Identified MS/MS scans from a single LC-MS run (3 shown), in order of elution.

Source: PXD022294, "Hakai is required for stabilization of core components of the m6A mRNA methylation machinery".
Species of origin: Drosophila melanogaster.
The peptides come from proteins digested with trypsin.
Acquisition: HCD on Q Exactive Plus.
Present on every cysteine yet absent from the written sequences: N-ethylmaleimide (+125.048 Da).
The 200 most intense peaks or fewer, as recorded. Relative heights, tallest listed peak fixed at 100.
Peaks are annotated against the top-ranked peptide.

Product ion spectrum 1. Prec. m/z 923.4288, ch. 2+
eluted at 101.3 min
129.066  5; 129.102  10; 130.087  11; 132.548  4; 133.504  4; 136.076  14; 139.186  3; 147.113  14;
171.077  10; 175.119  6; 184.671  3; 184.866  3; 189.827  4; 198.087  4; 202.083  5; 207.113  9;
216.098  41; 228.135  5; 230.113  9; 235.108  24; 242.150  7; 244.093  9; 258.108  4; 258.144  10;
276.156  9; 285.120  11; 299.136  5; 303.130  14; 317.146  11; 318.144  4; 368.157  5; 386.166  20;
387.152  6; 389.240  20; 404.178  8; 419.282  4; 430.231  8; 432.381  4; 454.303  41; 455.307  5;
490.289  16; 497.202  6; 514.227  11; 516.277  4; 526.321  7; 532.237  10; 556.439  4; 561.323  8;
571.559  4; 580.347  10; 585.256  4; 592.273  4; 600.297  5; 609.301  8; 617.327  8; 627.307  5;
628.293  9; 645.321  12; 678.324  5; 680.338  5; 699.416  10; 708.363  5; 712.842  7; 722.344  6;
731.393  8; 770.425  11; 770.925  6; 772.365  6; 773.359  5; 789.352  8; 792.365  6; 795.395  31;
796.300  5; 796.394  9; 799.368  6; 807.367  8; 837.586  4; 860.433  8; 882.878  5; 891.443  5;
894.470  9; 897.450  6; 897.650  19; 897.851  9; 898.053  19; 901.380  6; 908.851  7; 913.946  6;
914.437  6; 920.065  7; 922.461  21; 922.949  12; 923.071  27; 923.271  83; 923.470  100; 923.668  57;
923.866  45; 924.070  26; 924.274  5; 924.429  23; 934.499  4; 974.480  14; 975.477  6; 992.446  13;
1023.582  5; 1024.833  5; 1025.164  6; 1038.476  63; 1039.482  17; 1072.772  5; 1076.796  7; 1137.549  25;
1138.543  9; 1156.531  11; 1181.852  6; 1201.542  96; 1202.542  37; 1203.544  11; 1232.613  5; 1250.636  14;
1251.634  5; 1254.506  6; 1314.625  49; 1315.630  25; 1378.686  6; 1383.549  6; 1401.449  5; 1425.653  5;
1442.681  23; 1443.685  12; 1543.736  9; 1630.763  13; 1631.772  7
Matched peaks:
y1-18 129.102
y1-17 130.087
Y immonium 136.076
y1 147.113
b2-18 198.087
internal NS 202.083
b2 216.098
internal TQ 230.113
internal QL 242.150
internal NE 244.093
y2-18 258.144
y2 276.156
b3-18 285.120
internal STQ-18 299.136
b3 303.130
internal STQ 317.146
b4-18 386.166
b4-17 387.152
y3 389.240
b4 404.178
internal STQL 430.231
y4 490.289
b5-18 514.227
b5 532.237
y5 561.323
y10-18(2+) 592.273
a6 617.327
b6-18 627.307
b6-17 628.293
b6 645.321
y6 708.363
y12-18(2+) 712.842
y7-64 731.393
y13(2+) 772.365
y7 795.395
y7 iso1 796.394
y14-17(2+) 807.367
y8-64 860.433
y9-64 974.480
y9-64 iso1 975.477
y9 1038.476
y9 iso1 1039.482
y10-64 1137.549
y10 1201.542
y10 iso1 1202.542
y10 iso2 1203.544
y11-64 1250.636
y11-64 iso1 1251.634
y11 1314.625
y11 iso1 1315.630
y12-64 1378.686
y12-17 1425.653
y12 1442.681
y12 iso1 1443.685
y13 1543.736
y14 1630.763
y14 iso1 1631.772
Proposed peptide: TNSTQLYNESM(+15.99)ATLEK
How sure: 99%
Matched intensity: 49%; Bond coverage: 13 of 15; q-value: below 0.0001

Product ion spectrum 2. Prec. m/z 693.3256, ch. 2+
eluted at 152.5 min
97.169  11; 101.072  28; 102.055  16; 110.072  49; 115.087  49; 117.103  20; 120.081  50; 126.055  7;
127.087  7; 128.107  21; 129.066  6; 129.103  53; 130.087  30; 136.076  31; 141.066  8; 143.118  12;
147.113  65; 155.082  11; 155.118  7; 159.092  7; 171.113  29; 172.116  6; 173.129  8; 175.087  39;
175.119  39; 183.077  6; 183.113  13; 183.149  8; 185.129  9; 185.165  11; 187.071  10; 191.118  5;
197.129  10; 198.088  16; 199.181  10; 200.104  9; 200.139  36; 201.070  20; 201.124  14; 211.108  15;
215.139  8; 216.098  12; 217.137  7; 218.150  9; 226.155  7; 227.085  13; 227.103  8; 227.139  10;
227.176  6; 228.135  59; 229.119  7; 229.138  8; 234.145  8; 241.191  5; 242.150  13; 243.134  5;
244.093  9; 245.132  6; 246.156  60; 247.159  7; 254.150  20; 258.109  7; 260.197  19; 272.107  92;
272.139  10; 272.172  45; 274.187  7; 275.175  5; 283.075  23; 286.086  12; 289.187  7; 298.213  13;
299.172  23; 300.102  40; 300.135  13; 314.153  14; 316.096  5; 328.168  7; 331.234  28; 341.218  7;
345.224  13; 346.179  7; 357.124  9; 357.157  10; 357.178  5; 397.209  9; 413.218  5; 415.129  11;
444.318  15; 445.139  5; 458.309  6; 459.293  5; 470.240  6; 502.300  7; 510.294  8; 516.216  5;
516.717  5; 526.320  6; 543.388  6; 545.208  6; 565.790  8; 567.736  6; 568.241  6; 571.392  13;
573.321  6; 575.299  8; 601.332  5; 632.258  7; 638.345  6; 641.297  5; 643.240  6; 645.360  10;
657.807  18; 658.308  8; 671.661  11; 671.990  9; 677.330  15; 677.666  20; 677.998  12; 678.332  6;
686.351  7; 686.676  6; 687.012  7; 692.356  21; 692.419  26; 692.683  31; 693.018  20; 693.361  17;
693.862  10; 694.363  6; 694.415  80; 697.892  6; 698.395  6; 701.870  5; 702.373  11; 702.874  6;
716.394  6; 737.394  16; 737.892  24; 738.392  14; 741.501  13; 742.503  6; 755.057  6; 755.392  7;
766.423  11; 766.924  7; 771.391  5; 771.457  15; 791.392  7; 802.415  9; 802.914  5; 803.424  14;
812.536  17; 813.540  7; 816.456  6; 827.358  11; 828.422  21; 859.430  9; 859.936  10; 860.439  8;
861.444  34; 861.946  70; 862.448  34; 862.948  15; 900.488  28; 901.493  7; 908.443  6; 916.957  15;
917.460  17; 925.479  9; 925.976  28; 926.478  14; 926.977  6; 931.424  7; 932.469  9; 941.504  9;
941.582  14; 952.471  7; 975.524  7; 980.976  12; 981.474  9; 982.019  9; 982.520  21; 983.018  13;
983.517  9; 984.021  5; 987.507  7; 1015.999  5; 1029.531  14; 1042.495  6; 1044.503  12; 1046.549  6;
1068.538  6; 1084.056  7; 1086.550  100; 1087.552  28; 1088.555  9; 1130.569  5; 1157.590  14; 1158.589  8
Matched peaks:
E immonium 102.055
y1-18 129.103
y1-17 130.087
y1 147.113
y2 260.197
a2 272.107
internal IAI 298.213
b2 300.102
y3 331.234
b3 357.124
internal CGE 415.129
y4 444.318
y5 543.388
y10(2+) 657.807
y10(2+) iso1 658.308
y7 900.488
y7 iso1 901.493
y8 1029.531
y9-18 1068.538
y9 1086.550
y9 iso1 1087.552
y9 iso2 1088.555
Proposed peptide: ACGEECVIAIK
How sure: 99%
Matched intensity: 21%; Bond coverage: 9 of 10; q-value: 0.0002
Probable co-eluting peptide: NILLCEDNVVK [z=2] - b2 228.135, b3 341.218, y4 459.293, y7 931.424, y8 1044.503, y9 1157.590

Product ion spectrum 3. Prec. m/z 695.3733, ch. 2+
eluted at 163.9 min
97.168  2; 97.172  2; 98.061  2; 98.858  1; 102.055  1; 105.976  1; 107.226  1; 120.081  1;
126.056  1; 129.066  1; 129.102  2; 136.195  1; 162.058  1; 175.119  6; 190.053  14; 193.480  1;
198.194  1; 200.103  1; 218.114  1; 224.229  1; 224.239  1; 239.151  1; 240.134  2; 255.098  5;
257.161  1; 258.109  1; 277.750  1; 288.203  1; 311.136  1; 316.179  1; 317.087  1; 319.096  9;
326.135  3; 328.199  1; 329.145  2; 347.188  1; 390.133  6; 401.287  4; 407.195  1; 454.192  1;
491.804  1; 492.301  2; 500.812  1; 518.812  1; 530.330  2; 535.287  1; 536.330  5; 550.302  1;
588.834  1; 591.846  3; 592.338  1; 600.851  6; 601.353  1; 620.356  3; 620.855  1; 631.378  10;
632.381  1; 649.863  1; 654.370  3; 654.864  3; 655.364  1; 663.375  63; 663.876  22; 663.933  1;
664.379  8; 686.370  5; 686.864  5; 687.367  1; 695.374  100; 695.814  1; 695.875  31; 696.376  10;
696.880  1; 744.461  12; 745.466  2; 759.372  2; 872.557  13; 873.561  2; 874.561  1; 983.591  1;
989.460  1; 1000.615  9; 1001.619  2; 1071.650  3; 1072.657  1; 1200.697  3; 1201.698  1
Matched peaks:
E immonium 102.055
a1 162.058
y1 175.119
b1 190.053
internal AQ 200.103
b2-64 255.098
internal QK 257.161
y2 288.203
internal EAQ-18 311.136
b2 319.096
b3-64 326.135
internal AQK 328.199
internal EAQ 329.145
b3 390.133
y3 401.287
b4-64 454.192
y8-18(2+) 491.804
y8-17(2+) 492.301
y8(2+) 500.812
y4 530.330
y9(2+) 536.330
y10-18(2+) 591.846
y10-17(2+) 592.338
y10(2+) 600.851
y10(2+) iso1 601.353
y5 631.378
y5 iso1 632.381
p-64(2+) 663.375
p-64(2+) iso1 663.876
p-64(2+) iso2 664.379
p-18(2+) 686.370
p-17(2+) 686.864
p-17(2+) iso1 687.367
p(2+) 695.374
p(2+) iso1 695.875
p(2+) iso2 696.376
p(2+) iso3 696.880
y6 744.461
y6 iso1 745.466
b6 759.372
y7 872.557
y7 iso1 873.561
y7 iso2 874.561
y8-17 983.591
b8 989.460
y8 1000.615
y8 iso1 1001.619
y9 1071.650
y9 iso1 1072.657
y10 1200.697
y10 iso1 1201.698
Proposed peptide: (+42.01)-M(+15.99)EAQKLTELLR
How sure: 99%
Matched intensity: 90%; Bond coverage: 10 of 10; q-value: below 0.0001